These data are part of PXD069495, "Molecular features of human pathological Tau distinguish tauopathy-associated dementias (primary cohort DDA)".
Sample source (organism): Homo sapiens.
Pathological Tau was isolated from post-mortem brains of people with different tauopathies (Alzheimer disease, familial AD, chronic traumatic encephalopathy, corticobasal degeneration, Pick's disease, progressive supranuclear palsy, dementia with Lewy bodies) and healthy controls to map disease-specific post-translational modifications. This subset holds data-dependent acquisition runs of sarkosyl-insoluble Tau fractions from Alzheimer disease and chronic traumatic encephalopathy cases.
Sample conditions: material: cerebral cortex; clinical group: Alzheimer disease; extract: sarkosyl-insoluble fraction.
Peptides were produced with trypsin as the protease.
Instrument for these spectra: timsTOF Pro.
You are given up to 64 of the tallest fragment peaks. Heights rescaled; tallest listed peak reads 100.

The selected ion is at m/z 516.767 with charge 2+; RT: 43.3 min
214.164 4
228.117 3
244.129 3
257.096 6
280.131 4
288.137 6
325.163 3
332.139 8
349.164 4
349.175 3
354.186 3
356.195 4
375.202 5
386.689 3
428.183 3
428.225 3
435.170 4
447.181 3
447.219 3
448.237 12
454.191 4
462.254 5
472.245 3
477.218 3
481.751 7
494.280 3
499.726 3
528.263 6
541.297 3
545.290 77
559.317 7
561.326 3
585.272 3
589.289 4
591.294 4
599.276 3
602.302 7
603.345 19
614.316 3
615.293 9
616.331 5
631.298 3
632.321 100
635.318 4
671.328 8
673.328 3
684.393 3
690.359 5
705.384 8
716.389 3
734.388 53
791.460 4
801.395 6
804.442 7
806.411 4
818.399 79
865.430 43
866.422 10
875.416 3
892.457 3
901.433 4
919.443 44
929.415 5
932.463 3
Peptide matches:
* ITWSPVC(+71.04)R (99%)
Elemental formula: C46H73N13O12S; Theoretical neutral mass: 1031.5222 Da; Matched intensity: 52%; Protein: Glutathione peroxidase 1 (GPX1, P07203); Residues: 150-157; Specificity: one end was not made by the enzyme
Peaks accounted for:
288.137 → int. TW
332.139 → y2-NH3
349.164 → y2
448.237 → y3
528.263 → y4-NH3
545.290 → y4
614.316 → y5-H2O
615.293 → y5-NH3
632.321 → y5
818.399 → y6
901.433 → y7-H2O
919.443 → y7